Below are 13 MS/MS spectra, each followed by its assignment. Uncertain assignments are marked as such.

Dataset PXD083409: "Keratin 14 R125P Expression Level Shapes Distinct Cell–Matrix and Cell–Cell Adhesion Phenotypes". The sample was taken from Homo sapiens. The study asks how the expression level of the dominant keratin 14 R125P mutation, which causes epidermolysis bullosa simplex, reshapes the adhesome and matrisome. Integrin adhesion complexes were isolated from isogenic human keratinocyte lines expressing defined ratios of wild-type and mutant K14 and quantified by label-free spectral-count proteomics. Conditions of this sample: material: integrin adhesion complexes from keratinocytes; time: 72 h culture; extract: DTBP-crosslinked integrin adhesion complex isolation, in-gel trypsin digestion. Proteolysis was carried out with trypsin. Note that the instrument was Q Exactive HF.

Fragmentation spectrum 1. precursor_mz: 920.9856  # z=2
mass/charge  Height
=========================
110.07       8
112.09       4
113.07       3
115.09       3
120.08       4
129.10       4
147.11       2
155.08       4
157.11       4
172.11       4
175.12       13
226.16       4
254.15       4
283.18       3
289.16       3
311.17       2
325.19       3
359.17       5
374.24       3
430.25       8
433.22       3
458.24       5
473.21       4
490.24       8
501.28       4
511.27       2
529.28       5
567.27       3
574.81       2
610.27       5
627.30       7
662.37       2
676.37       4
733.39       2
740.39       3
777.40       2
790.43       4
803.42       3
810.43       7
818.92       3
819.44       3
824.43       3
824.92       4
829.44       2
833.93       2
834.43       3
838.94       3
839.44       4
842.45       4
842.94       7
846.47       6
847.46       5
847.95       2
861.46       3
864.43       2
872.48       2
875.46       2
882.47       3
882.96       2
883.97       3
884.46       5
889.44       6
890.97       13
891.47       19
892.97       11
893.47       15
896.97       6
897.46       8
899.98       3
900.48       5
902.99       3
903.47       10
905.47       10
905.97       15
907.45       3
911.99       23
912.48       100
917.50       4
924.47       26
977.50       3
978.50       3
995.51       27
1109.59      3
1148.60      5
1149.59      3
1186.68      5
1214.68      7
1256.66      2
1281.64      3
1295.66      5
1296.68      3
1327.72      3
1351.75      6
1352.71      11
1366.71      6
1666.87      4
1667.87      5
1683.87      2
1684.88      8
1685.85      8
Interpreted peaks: 175.12 [y1 +R], 289.16 [y3 +GG], 433.22 [y5 +GS], 490.24 [y6 +G], 627.30 [y7 +H], 924.47 [y10 +PSI], 995.51 [y11 +A], 359.17 [b4], 458.24 [b5 +V], 529.28 [b6 +A], 846.47 [b8 +FR[+14.0157]], 917.50 [b9 +A], 1214.68 [b12 +PSI], 676.37 [b13^2 +H], 733.39 [b15^2 +GG], 833.93 [b18^2 +SGG], 157.11 [y1-18], 473.21 [y6-17], 610.27 [y7-17], 907.45 [y10-17], 977.50 [y11-18], 1148.60 [y12-17], 574.81 [y12-17^2], 1295.66 [y13-17], 1366.71 [y14-17], 810.43 [y17-17^2], 838.94 [y18-17^2], 511.27 [b6-18], 829.44 [b8-17], 900.48 [b9-17], 824.92 [b18-18^2], 501.28 [a6], 1186.68 [a12], 911.99 [p-18^2], 912.48 [p-17^2], 155.08 [internal GP], 254.15 [internal PGV], 311.17 [internal GPGV], 325.19 [internal PGVA], 110.07 [imm. H], 112.09 [imm. R-17], 120.08 [imm. F], 834.43 [b18^2 iso1], 978.50 [y11-18 iso1]
Hits:
1) FGPGVAFR[+14.0157]APSIHGGSGGR (0.90)
Chemical formula: C82H125N27O22
Bonds covered: 11 of 18

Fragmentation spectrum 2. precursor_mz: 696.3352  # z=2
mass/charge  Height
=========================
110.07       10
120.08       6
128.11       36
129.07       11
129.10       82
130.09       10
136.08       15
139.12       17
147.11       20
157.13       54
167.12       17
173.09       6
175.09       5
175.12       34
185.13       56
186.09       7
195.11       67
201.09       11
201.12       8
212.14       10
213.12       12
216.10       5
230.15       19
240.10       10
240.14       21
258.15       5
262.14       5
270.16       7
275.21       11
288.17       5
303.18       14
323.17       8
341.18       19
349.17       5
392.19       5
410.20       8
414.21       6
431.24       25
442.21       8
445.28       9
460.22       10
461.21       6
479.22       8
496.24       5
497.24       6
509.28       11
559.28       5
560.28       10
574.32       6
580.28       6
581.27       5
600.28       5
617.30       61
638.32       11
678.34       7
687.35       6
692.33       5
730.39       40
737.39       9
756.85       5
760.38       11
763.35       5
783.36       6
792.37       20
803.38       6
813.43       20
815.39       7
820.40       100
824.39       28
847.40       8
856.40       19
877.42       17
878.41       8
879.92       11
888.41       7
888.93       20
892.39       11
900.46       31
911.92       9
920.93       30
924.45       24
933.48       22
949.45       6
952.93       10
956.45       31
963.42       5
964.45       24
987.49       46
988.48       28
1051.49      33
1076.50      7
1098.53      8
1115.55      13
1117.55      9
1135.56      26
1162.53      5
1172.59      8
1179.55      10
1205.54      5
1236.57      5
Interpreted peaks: 175.12 [y1 +R], 303.18 [y3 +GA], 431.24 [y4 +Q], 560.28 [y5 +E], 617.30 [y6 +G], 730.39 [y7 +L], 877.42 [y8 +M[+15.9949]], 964.45 [y9 +S], 1051.49 [y10 +S], 1179.55 [y11 +Q], 1236.57 [y12 +G], 213.12 [b2 +[+42.0106]-LG], 341.18 [b3 +Q], 414.21 [y4-17], 813.43 [y8-64], 900.46 [y9-64], 987.49 [y10-64], 1115.55 [y11-64], 1162.53 [y11-17], 581.27 [y11-18^2], 195.11 [b2-18], 323.17 [b3-18], 410.20 [b4-18], 497.24 [b5-18], 128.11 [a1], 185.13 [a2]
Hits:
1) [+42.0106]-LGQSSM[+15.9949]LGEQGAR (0.80)
2) another sequence or form (0.20)

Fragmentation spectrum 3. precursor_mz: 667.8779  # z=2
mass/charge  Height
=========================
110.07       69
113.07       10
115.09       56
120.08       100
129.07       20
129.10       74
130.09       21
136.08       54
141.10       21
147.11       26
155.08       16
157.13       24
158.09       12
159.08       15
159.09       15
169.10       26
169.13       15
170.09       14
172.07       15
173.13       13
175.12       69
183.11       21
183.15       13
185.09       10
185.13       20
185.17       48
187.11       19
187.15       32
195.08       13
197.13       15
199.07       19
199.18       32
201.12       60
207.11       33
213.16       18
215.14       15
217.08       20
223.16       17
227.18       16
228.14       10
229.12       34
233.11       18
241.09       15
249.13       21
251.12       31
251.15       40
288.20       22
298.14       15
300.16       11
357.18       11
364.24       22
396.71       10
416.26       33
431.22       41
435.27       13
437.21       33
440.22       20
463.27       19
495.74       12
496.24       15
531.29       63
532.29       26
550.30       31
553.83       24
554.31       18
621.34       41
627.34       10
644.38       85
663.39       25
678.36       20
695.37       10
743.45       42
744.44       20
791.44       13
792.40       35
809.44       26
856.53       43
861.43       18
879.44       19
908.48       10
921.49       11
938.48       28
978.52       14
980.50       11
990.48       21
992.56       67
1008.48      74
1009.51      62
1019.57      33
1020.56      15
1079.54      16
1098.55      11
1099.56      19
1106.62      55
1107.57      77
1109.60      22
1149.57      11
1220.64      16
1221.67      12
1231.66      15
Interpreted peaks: 175.12 [y1 +R], 288.20 [y2 +L], 416.26 [y3 +Q], 531.29 [y4 +D], 644.38 [y5 +L], 743.45 [y6 +V], 856.53 [y7 +L], 553.83 [y9^2 +P[+15.9949]H], 1221.67 [y10 +D], 229.12 [b2 +LD], 158.09 [y1-17], 201.12 [a2], 357.18 [internal LDQ], 463.27 [internal P[+15.9949]HLV], 110.07 [imm. H]
Hits:
1) LDP[+15.9949]HLVLDQLR (0.50)
2) LDPH[+15.9949]LVLDQLR (0.25)
3) another sequence or form (0.25)
These differ only in where the modification sits.

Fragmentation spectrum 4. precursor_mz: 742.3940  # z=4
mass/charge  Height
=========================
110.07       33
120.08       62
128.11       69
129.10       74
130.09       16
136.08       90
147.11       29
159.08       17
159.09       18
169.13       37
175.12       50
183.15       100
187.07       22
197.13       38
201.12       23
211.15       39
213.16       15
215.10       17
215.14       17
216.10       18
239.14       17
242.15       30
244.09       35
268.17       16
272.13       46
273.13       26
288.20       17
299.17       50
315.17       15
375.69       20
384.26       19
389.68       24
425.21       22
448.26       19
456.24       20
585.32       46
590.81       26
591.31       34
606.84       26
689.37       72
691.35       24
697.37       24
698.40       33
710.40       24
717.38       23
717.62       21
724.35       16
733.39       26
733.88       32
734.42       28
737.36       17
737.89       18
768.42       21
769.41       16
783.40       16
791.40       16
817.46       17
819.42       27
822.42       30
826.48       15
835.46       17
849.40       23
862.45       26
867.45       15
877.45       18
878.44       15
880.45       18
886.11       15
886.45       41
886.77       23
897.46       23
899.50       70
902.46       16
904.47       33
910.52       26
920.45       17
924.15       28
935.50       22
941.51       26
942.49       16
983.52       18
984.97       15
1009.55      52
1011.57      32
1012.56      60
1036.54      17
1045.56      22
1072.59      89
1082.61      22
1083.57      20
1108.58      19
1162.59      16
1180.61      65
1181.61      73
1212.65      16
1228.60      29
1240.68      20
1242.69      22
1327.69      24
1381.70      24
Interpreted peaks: 175.12 [y1 +R], 448.26 [y4 +SVS], 585.32 [y5 +H], 698.40 [y6 +I], 826.48 [y7 +K], 941.51 [y8 +D], 1012.56 [y9 +A], 1212.65 [y11 +TV], 606.84 [y11^2], 1327.69 [y12 +D], 737.89 [y13^2 +F], 819.42 [y14^2 +Y], 904.47 [y16^2 +GL], 1009.55 [y18^2 +PI], 862.45 [y23^3], 886.11 [y24^3 +A], 717.38 [y26^4 +PL], 197.13 [b2 +VP], 877.45 [b16^2], 867.45 [y15-17^2], 1036.54 [y19-17^2], 169.13 [a2], 268.17 [internal PIG], 315.17 [internal ADK], 110.07 [imm. H], 120.08 [imm. F], 136.08 [imm. Y], 717.62 [y26^4 iso1]
Hits:
1) VPLADM[+15.9949]PHAPIGLYFDTVADKIHSVSR picked at isotope +1 (0.90)
2) VPLADMP[+15.9949]HAPIGLYFDTVADKIHSVSR picked at isotope +1 (0.05)
These differ only in where the modification sits.
Chemical formula: C134H209N35O39S
Bonds covered: 17 of 26

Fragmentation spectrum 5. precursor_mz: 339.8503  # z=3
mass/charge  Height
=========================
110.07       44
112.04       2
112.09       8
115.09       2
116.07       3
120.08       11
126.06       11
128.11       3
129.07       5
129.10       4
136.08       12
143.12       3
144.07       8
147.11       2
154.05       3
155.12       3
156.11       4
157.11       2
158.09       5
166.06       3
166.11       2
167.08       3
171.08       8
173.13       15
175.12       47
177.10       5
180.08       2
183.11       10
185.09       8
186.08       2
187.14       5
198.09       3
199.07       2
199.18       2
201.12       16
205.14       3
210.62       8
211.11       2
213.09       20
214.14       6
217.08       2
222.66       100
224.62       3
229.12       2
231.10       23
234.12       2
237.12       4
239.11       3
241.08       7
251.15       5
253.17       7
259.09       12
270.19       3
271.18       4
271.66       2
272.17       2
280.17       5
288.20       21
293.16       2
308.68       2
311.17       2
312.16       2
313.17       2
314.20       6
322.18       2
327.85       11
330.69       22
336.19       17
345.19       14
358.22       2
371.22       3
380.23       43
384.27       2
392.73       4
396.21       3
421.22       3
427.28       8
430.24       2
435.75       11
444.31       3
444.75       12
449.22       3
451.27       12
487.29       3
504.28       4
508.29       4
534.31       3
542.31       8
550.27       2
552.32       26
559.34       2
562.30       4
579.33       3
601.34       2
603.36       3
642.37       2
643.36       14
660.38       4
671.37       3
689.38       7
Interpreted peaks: 175.12 [y1 +R], 166.11 [y2^2 +R], 444.31 [y3 +L], 222.66 [y3^2], 559.34 [y4 +D], 280.17 [y4^2], 660.38 [y5 +T], 330.69 [y5^2], 380.23 [y6^2 +V], 444.75 [y7^2 +E], 259.09 [b2 +[+42.0106]-SE], 157.11 [y1-18], 158.09 [y1-17], 314.20 [y2-17], 427.28 [y3-17], 214.14 [y3-17^2], 542.31 [y4-17], 271.66 [y4-17^2], 642.37 [y5-18], 643.36 [y5-17], 322.18 [y5-17^2], 371.22 [y6-18^2], 435.75 [y7-18^2], 241.08 [b2-18], 231.10 [a2], 173.13 [internal VT-28], 183.11 [internal VT-18], 199.07 [internal TD-18], 201.12 [internal VT], 211.11 [internal EV-18], 217.08 [internal TD], 229.12 [internal EV], 270.19 [internal LR], 112.09 [imm. R-17]
Hits:
1) [+42.0106]-SEVTDLRR (0.90)
Chemical formula: C41H72N14O16
Bonds covered: 7 of 7

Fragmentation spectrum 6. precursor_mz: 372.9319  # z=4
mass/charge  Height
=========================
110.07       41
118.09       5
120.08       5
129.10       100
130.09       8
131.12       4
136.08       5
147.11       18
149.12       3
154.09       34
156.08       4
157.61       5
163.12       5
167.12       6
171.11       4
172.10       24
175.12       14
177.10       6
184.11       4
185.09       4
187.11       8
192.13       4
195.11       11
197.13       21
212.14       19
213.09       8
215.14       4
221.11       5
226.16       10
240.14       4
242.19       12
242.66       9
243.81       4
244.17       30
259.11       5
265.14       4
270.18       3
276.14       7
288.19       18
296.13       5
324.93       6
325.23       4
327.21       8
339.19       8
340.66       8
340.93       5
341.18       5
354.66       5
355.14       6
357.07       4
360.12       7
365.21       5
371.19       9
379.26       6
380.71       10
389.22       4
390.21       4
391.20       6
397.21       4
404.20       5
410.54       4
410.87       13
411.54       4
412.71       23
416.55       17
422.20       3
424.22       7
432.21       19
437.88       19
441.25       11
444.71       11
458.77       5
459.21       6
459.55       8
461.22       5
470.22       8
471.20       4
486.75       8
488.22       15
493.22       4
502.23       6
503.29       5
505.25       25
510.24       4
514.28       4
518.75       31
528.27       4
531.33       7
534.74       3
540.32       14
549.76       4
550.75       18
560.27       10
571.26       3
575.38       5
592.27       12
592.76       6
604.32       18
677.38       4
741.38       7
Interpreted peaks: 147.11 [y1 +K], 244.17 [y2 +P], 391.20 [y3 +M[+15.9949]], 505.25 [y4 +N], 604.32 [y5 +V], 741.38 [y6 +H], 371.19 [y6^2], 242.19 [b2 +LK], 549.76 [b9^2], 129.10 [y1-18], 130.09 [y1-17], 226.16 [y2-18], 327.21 [y3-64], 441.25 [y4-64], 488.22 [y4-17], 540.32 [y5-64], 677.38 [y6-64], 339.19 [y6-64^2], 110.07 [imm. H]
Hits:
1) LKMPDM[+31.9898]HVNM[+15.9949]PK (0.50)
2) LKM[+31.9898]PDMHVNM[+15.9949]PK (0.35)
3) another sequence or form (0.15)
These differ only in where the modification sits.

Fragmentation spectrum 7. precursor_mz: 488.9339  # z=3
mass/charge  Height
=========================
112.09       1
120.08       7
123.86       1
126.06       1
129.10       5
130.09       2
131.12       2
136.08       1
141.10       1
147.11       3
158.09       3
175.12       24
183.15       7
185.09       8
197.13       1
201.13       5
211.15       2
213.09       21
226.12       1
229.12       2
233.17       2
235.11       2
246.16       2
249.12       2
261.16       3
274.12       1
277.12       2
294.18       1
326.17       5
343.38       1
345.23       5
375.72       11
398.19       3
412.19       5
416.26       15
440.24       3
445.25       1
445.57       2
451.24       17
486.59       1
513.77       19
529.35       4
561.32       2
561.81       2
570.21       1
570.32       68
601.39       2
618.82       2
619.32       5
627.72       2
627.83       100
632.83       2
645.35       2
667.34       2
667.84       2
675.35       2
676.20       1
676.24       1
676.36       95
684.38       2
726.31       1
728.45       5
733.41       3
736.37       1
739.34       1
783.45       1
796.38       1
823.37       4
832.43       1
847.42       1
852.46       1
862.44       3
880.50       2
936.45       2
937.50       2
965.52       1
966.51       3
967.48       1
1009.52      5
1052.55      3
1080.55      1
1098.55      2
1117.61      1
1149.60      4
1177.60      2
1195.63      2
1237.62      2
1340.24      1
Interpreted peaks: 175.12 [y1 +R], 345.23 [y3 +GL], 416.26 [y4 +A], 529.35 [y5 +I], 728.45 [y7 +AQ], 440.24 [y8^2 +E[+21.9819]], 513.77 [y9^2 +F], 570.32 [y10^2 +I], 627.83 [y11^2 +D], 676.36 [y12^2 +P], 451.24 [y12^3], 211.15 [b2 +LP], 326.17 [b3 +D], 936.45 [b8], 1177.60 [b11 +IAG], 158.09 [y1-17], 862.44 [y8-17], 1009.52 [y9-17], 561.32 [y10-18^2], 561.81 [y10-17^2], 1237.62 [y11-17], 618.82 [y11-18^2], 619.32 [y11-17^2], 667.34 [y12-18^2], 667.84 [y12-17^2], 183.15 [a2], 1149.60 [a11], 185.09 [internal PD-28], 201.13 [internal DI-28], 213.09 [internal PD], 229.12 [internal DI], 233.17 [internal IF-28], 261.16 [internal IF], 412.19 [internal IFE[+21.9819]], 112.09 [imm. R-17], 120.08 [imm. F]
Hits:
1) LPDIFEAQIAGLR with a sodium ion in place of a proton (+21.982 Da); the site is not settled (0.90)

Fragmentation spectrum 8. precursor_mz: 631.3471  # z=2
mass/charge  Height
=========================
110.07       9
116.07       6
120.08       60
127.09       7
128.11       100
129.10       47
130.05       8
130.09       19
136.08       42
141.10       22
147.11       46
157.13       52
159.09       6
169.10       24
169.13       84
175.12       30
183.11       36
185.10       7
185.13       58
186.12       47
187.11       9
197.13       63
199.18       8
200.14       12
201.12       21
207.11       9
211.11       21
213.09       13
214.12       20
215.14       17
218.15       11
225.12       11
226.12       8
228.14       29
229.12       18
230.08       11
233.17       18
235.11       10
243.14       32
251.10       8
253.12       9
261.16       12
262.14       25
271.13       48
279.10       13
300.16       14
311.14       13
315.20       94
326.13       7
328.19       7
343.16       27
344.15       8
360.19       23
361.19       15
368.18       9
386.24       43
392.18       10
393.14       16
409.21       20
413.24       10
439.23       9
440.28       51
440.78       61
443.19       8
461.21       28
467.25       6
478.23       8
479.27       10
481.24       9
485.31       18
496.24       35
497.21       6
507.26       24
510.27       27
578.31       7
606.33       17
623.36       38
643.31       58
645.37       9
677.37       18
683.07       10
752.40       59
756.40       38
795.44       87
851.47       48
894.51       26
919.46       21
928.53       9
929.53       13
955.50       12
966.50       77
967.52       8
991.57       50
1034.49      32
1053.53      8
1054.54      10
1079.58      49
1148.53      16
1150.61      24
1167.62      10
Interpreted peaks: 147.11 [y1 +K], 218.15 [y2 +A], 315.20 [y3 +P], 386.24 [y4 +A], 485.31 [y5 +V], 795.44 [y7 +YF], 894.51 [y8 +V], 991.57 [y9 +P], 271.13 [b2 +[+42.0106]-LD], 368.18 [b3 +P], 467.25 [b4 +V], 129.10 [y1-18], 130.09 [y1-17], 200.14 [y2-18], 201.12 [y2-17], 253.12 [b2-18], 128.11 [a1], 243.14 [a2], 360.19 [internal PVY], 507.26 [internal PVYF], 606.33 [internal PVYFV], 677.37 [internal PVYFVA], 120.08 [imm. F], 136.08 [imm. Y]
Hits:
1) [+42.0106]-LDPVYFVAPAK (0.85)
2) another sequence or form (0.15)
Chemical formula: C62H92N12O16
Bonds covered: 8 of 10

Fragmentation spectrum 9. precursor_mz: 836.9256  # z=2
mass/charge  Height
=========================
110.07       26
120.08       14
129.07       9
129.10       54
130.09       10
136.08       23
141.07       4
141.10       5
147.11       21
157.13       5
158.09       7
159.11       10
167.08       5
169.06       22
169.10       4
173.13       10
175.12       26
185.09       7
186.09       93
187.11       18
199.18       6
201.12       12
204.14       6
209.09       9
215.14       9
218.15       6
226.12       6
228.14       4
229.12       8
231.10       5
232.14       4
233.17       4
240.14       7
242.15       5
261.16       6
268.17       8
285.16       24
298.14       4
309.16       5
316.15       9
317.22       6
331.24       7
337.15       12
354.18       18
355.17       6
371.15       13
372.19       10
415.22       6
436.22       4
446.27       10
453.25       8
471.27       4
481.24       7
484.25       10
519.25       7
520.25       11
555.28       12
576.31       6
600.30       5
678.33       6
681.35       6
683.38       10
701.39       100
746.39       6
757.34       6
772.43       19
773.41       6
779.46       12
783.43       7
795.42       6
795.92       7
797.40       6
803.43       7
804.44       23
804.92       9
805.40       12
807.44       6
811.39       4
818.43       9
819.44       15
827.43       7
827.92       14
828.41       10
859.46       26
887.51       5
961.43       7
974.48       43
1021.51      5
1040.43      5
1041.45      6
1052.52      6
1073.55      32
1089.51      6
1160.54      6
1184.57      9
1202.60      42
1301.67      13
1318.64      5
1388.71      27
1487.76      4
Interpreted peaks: 147.11 [y1 +K], 218.15 [y2 +A], 331.24 [y3 +L], 446.27 [y4 +D], 701.39 [y7 +PGT], 772.43 [y8 +A], 859.46 [y9 +S], 974.48 [y10 +D], 1073.55 [y11 +V], 1202.60 [y12 +E], 1301.67 [y13 +V], 1388.71 [y14 +S], 1487.76 [y15 +V], 186.09 [b2 +GQ], 285.16 [b3 +V], 372.19 [b4 +S], 600.30 [b6 +VE], 129.10 [y1-18], 130.09 [y1-17], 201.12 [y2-17], 683.38 [y7-18], 169.06 [b2-17], 354.18 [b4-18], 453.25 [b5-18], 158.09 [a2], 827.92 [p-18^2], 828.41 [p-17^2], 141.10 [internal AP-28], 159.11 [internal VS-28], 169.10 [internal AP], 187.11 [internal VS], 226.12 [internal APG], 228.14 [internal QV], 229.12 [internal VE], 298.14 [internal SVE-18], 316.15 [internal SVE], 415.22 [internal VSVE], 555.28 [internal PGTDLA]
Hits:
1) GQVSVEVDSAPGTDLAK (0.99)
Chemical formula: C70H117N19O28
Bonds covered: 13 of 16

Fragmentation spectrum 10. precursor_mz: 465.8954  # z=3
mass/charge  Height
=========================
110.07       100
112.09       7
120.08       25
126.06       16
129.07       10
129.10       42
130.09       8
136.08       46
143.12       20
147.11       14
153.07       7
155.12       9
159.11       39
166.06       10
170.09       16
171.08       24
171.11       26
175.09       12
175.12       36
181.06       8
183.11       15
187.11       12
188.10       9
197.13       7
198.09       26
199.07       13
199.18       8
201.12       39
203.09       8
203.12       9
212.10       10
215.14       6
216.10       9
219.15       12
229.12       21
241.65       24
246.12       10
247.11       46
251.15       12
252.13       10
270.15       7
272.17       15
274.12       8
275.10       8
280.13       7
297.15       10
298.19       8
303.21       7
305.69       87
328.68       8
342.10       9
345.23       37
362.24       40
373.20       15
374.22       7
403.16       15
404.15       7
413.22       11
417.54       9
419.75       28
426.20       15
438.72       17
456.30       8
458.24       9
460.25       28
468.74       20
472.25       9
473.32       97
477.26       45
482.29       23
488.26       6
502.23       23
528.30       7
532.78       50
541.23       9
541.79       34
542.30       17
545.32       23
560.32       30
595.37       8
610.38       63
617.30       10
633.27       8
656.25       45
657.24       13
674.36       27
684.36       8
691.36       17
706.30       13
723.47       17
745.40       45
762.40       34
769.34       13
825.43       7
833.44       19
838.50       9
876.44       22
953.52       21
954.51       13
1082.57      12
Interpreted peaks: 147.11 [y1 +K], 303.21 [y2 +R], 545.32 [y4 +QN], 674.36 [y5 +E], 745.40 [y6 +A], 373.20 [y6^2], 876.44 [y7 +M], 438.72 [y7^2], 488.26 [y8^2 +V], 129.10 [y1-18], 130.09 [y1-17], 528.30 [y4-17], 328.68 [y5-18^2], 274.12 [b2-18], 275.10 [b2-17], 403.16 [b3-18], 404.15 [b3-17], 502.23 [b4-18], 633.27 [b5-18], 112.09 [imm. R-17], 136.08 [imm. Y]
Hits:
1) QYEVMAEQNRK (0.99)
Chemical formula: C58H94N18O20S
Bonds covered: 7 of 10

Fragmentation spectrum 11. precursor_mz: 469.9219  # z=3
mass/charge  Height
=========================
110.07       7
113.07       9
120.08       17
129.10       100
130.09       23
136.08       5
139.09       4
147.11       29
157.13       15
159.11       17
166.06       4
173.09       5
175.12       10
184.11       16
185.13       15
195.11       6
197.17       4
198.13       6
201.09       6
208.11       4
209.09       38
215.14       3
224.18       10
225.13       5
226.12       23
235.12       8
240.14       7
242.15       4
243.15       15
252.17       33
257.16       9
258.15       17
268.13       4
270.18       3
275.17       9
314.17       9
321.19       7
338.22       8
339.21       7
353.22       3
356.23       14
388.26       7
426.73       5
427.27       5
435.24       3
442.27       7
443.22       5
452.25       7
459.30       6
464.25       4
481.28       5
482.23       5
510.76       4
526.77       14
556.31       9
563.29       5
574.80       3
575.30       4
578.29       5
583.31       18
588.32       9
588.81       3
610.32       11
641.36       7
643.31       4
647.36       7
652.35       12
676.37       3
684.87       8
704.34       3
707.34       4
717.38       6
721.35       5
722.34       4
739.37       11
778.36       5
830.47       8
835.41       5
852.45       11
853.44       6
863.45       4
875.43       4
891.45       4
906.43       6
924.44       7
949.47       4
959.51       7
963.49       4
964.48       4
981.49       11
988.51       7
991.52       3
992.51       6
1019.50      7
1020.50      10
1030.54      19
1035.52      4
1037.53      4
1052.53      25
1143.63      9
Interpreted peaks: 147.11 [y1 +K], 275.17 [y2 +Q], 388.26 [y3 +L], 459.30 [y4 +A], 610.32 [y5 +E[+21.9819]], 739.37 [y6 +E], 852.45 [y7 +L], 426.73 [y7^2], 981.49 [y8 +E], 1052.53 [y9 +A], 526.77 [y9^2], 583.31 [y10^2 +L], 647.36 [y11^2 +K], 243.15 [b2 +NK], 356.23 [b3 +L], 427.27 [b4 +A], 556.31 [b5 +E], 949.47 [b8 +LEE[+21.9819]], 1020.50 [b9 +A], 510.76 [b9^2], 129.10 [y1-18], 130.09 [y1-17], 257.16 [y2-18], 258.15 [y2-17], 442.27 [y4-17], 721.35 [y6-18], 722.34 [y6-17], 963.49 [y8-18], 1035.52 [y9-17], 574.80 [y10-17^2], 225.13 [b2-18], 226.12 [b2-17], 113.07 [b2-18^2], 338.22 [b3-18], 339.21 [b3-17], 992.51 [a9], 464.25 [p-17^3], 314.17 [internal LAE], 443.22 [internal AELE], 575.30 [y10-17^2 iso1]
Hits:
1) NKLAELEEALQK plus a sodium ion in place of a proton (+21.982 Da), site not determined (0.90)

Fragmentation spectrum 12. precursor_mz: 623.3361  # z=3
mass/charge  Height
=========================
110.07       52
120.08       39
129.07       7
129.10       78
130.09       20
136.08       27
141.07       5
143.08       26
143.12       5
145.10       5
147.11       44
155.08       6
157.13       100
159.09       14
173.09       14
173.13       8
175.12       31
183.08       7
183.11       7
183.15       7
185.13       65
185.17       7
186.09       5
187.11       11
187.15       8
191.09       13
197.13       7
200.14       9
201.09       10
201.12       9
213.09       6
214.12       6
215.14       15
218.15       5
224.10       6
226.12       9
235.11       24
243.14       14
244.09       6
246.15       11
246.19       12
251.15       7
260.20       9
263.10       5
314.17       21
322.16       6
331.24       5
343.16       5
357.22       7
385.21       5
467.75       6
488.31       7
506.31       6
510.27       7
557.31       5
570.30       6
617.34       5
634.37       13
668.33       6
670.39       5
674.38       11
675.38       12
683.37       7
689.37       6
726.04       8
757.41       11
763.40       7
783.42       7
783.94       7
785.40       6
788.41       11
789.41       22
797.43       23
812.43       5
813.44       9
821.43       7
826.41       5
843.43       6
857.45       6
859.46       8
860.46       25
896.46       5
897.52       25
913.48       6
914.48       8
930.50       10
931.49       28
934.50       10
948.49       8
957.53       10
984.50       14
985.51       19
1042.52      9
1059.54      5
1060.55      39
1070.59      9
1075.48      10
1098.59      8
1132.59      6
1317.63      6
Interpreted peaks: 175.12 [y1 +R], 506.31 [y4 +AFL], 634.37 [y5 +Q], 797.43 [y6 +Y], 757.41 [y12^2], 821.43 [b7], 934.50 [b8 +L], 467.75 [b8^2], 617.34 [y5-17], 224.10 [b2-18], 674.38 [b6-18], 143.08 [a1], 214.12 [a2], 110.07 [imm. H], 120.08 [imm. F], 136.08 [imm. Y]
Hits:
1) [+42.0106]-QALHSLELHYQAFLR (0.55)
2) another sequence or form (0.45)

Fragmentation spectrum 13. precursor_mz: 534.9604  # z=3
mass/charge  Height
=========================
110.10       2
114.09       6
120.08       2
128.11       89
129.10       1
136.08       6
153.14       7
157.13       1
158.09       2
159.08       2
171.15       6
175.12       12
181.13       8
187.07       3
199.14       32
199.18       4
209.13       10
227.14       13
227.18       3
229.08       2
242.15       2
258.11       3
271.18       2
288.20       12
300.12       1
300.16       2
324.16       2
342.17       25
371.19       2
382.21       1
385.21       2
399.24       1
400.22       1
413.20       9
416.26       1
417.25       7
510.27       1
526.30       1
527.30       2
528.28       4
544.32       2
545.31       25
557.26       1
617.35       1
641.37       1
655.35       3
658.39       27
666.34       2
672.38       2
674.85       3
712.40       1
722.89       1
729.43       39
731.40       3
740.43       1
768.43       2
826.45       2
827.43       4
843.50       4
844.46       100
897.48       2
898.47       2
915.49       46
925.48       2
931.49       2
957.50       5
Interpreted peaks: 175.12 [y1 +R], 416.26 [y3 +LQ], 544.32 [y4 +Q], 672.38 [y5 +Q], 617.35 [y9^2], 674.85 [y10^2 +D], 731.40 [y11^2 +I], 526.30 [b4], 655.35 [b5 +E], 768.43 [b6 +L], 931.49 [b7 +Y], 158.09 [y1-17], 399.24 [y3-17], 527.30 [y4-17], 666.34 [y10-17^2], 722.89 [y11-17^2], 114.09 [a1], 227.18 [a2], 740.43 [a6], 136.08 [imm. Y]
Hits:
1) [+42.0106]-VIDRELYQQLQR (0.35)
2) another sequence or form (0.65)